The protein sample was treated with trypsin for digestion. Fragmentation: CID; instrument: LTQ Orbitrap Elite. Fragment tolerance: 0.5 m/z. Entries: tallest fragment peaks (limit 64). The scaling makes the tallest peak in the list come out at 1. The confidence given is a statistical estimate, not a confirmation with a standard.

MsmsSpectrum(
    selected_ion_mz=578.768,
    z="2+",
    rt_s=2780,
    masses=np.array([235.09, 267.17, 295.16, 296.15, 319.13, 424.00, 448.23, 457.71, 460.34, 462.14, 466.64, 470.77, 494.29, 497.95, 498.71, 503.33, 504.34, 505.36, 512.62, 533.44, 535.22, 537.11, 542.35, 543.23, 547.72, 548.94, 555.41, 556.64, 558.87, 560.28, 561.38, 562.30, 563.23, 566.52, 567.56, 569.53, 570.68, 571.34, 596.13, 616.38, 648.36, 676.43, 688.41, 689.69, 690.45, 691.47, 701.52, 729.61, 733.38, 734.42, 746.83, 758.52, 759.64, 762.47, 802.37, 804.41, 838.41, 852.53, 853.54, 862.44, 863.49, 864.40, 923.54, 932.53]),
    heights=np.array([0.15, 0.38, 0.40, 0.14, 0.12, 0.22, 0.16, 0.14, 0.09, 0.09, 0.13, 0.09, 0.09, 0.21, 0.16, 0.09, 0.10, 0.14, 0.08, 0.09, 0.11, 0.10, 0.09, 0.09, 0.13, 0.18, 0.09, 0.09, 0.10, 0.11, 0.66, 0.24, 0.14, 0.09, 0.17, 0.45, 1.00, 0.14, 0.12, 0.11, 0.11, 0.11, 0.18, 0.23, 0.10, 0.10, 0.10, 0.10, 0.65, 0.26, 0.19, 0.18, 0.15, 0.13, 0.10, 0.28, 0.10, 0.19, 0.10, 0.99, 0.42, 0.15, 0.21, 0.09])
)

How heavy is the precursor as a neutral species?
Evaluating 2 × (m/z − 1.00728) gives 1155.521 Da.

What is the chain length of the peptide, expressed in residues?
The peptide is 10 residues long.

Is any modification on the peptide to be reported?
No, there is none to report.

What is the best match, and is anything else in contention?
FFEGDIEGSR
Certainty: high

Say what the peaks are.
570.68 -> precursor-NH3²⁺, 862.44 -> y8, 561.38 -> y5, 733.38 -> y7, 569.53 -> precursor-H2O²⁺, 863.49 -> y8 13C, 295.16 -> b2, 267.17 -> a2, 734.42 -> y7 13C, 562.30 -> y5 13C, 448.23 -> y4, 505.36 -> y9²⁺, 319.13 -> y3, 676.43 -> y6, 838.41 -> b7

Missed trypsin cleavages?
There are none.

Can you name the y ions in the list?
y3, y4, y5, y6, y7, y8 and y9.